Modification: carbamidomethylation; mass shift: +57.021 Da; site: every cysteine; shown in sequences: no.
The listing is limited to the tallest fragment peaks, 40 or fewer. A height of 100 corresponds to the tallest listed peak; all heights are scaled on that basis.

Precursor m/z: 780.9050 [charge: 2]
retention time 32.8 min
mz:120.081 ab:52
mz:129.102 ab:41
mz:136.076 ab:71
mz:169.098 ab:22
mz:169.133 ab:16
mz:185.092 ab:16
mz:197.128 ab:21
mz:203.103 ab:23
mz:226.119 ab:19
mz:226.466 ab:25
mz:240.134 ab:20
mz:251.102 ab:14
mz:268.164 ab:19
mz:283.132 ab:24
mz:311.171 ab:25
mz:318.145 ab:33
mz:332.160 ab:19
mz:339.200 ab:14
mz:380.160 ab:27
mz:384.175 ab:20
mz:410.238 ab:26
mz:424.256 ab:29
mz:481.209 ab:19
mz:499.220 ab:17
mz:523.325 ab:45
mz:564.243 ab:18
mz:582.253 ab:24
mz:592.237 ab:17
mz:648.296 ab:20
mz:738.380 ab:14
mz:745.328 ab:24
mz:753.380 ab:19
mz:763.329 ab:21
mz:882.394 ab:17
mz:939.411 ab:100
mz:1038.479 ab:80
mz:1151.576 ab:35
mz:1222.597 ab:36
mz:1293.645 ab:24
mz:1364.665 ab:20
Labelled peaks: 882.394 is y8 | 939.411 is y9 +G | 1038.479 is y10 +V | 1151.576 is y11 +L | 1222.597 is y12 +A | 1293.645 is y13 +A | 1364.665 is y14 +A | 197.128 is b2 +VP | 268.164 is b3 +A | 339.200 is b4 +A | 410.238 is b5 +A | 523.325 is b6 +L | 169.133 is a2 | 169.098 is internal-PA | 240.134 is internal-PAA | 311.171 is internal-PAAA | 424.256 is internal-PAAAL | 136.076 is imm. Y
Sequence: VPAAALVGGSEDVGYR [90%]
Mods: none
Molecular formula: C68H109N19O23
Backbone bonds with an ion: 7 of 15
Stretches of unproven order: V1-P2, G9-R16

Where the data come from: The sample: organism: Mycobacterium smegmatis; material: cell lysate immunoprecipitate; treatment: anti-FLAG pull-down; time: 12 h growth. The peptides result from digestion with trypsin. Instrument: orbitrap, HCD.